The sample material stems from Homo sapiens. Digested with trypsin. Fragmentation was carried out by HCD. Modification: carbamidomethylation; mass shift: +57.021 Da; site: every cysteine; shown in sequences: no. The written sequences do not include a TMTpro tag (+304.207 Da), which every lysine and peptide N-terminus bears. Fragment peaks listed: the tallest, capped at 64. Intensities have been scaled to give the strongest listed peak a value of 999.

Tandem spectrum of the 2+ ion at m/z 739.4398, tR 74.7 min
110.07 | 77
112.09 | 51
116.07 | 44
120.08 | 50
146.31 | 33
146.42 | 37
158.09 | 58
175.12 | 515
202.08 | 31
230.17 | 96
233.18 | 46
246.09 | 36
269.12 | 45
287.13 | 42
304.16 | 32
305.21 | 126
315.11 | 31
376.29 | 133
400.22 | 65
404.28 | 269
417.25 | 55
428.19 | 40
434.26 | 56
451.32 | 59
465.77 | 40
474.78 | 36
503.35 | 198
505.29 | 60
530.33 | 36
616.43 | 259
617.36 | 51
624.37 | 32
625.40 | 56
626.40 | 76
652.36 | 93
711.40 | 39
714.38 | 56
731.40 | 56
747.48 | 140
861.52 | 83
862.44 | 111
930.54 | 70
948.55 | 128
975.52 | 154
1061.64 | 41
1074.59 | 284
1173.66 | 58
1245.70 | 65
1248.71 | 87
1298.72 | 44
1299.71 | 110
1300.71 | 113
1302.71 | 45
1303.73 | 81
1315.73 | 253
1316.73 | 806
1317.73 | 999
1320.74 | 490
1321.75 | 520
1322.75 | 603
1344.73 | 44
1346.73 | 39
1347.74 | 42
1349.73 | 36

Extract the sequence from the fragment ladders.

A precursor at m/z 739.4398 with charge 2+ means a neutral mass of 1476.865 Da.

Series: y; read from: C-terminus; start: water plus a proton (19.018):
y1 175.12: +156.10 = R
y2 304.16: +129.04 = E
y3 417.25: +113.09 = L/I
y4 530.33: +113.08 = L/I
y5 617.36: +87.03 = S
y6 731.40: +114.04 = N
y7 862.44: +131.04 = M
y8 975.52: +113.08 = L/I
y9 1074.59: +99.07 = V
MH+ - last y ion: 403.28 = V with the terminal +304.21

b series, reading in from the N-terminus, initial value a proton (1.007):
b1 404.28: +403.27 = V with the terminal +304.21
b2 503.35: +99.07 = V
b3 616.43: +113.08 = L/I
b4 747.48: +131.05 = M
b5 861.52: +114.04 = N
b6 948.55: +87.03 = S
b7 1061.64: +113.09 = L/I
Delta (MH+ - H2O - last b): 398.22 = a gap (residues unknown)

The peptide in the match is VVIMNSILER, at 1476.866 Da by calculation. Telling L from I takes more than these masses.

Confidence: near certain, 99%
Peak labels: 112.09 = imm(R-17) | 158.09 = y1-17 | 175.12 = y1 | 287.13 = y2-17 | 304.16 = y2 | 305.21 = cleaved tag | 376.29 = a1 | 400.22 = y3-17 | 404.28 = b1 | 417.25 = y3 | 503.35 = b2 | 530.33 = y4 | 616.43 = b3 | 617.36 = y5 | 714.38 = y6-17 | 731.40 = y6 | 747.48 = b4 | 861.52 = b5 | 862.44 = y7 | 930.54 = b6-18 | 948.55 = b6 | 975.52 = y8 | 1061.64 = b7 | 1074.59 = y9